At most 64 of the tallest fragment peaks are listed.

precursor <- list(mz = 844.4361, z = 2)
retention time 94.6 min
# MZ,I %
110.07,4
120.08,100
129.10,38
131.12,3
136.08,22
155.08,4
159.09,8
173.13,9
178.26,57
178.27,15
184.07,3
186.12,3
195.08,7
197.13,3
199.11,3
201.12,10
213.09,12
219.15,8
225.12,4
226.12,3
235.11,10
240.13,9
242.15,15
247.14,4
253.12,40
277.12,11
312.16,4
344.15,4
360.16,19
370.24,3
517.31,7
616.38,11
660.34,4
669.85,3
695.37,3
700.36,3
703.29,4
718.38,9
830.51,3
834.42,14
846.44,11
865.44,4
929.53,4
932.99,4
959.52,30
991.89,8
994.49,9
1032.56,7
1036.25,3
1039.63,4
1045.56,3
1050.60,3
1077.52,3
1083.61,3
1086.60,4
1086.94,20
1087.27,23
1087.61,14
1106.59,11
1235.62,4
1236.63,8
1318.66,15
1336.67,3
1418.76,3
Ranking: {"LQKFVDDLFETVFS": "99%"}
Modifications: none
Precursor mass error: +4.2 ppm
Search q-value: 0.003
Source protein: Plexin-A3 (PLXNA3, P51805)
Observed mass: 1686.858 Da
Assigned peaks: 120.08: imm F, 225.12: b2-17, 235.11: y2-18, 242.15: b2, 253.12: y2, 344.15: DDL internal, 370.24: b3, 517.31: b4, 616.38: b5, 718.38: b12^2, 846.44: b7, 959.52: b8, 1106.59: b9, 1235.62: b10, 1318.66: b11-18, 1336.67: b11

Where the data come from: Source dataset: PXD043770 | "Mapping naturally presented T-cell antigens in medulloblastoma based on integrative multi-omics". Biological source: Homo sapiens. The sample: material: brain tumor tissue; clinical group: medulloblastoma; extract: HLA class II immunoprecipitation (Tü39 and L243). No enzymatic digestion preceded the measurement of these peptides. The peptide ions were fragmented by HCD; the mass spectrometer was Orbitrap Fusion Lumos.